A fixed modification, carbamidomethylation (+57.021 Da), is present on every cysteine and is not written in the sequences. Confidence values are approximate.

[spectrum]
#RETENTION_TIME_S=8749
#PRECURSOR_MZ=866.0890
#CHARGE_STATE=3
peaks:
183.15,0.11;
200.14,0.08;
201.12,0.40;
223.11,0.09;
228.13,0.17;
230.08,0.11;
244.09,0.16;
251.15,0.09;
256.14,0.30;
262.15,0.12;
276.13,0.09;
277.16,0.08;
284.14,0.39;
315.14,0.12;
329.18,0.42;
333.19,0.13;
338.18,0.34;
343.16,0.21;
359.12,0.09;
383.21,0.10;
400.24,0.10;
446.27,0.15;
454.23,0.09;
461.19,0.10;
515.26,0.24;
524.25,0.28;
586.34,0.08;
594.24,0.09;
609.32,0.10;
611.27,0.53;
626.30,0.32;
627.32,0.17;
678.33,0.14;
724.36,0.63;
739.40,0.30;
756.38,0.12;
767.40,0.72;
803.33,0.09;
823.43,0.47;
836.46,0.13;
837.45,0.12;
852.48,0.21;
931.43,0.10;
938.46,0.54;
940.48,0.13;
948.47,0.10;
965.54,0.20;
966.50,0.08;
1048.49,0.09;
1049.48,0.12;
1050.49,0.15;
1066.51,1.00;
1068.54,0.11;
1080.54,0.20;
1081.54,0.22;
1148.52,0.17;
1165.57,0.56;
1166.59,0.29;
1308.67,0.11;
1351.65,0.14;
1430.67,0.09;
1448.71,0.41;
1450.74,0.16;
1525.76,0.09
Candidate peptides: {"TVQWYLDNQPWVQDVISGEYR": 0.99}
PTMs: none; Elemental formula: C119H170N30O36; Calculated monoisotopic mass: 2595.2394 Da; Protein: dTDP-glucose 4,6-dehydratase (rfbB, Q1LJR8); Organism: Cupriavidus metallidurans; Residues the ladder does not order: T1-V2, L6-Q9, G18-E19, Y20-R21
Marked peaks: 338.18 [y2]; 524.25 [y4]; 611.27 [y5]; 724.36 [y6]; 823.43 [y7]; 938.46 [y8]; 1066.51 [y9]; 1165.57 [y10]; 1351.65 [y11]; 1448.71 [y12]; 201.12 [b2]; 329.18 [b3]; 515.26 [b4]; 678.33 [b5]; 1148.52 [b9]; 594.24 [y5-NH3]; 1048.49 [y9-H2O]; 1049.48 [y9-NH3]; 200.14 [internal VQ-CO]; 228.13 [internal VQ]; 230.08 [internal DN]; 244.09 [internal QD]; 256.14 [internal PW-CO]; 277.16 [internal YL]; 284.14 [internal PW]; 315.14 [internal QW]; 343.16 [internal LDN]; 383.21 [internal PWV]; 1050.49 [y9-NH3 M+1]

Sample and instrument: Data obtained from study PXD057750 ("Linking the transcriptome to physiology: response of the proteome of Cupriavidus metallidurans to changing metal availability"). This sample is of Cupriavidus metallidurans CH34 origin. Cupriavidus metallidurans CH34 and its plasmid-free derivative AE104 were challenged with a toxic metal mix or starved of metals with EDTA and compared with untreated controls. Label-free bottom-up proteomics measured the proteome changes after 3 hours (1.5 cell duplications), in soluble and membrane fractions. Experimental condition: medium: Tris-buffered mineral salt medium with sodium gluconate. Protein digestion was performed with trypsin. MS instrument: Orbitrap Exploris 480 | fragmentation: HCD.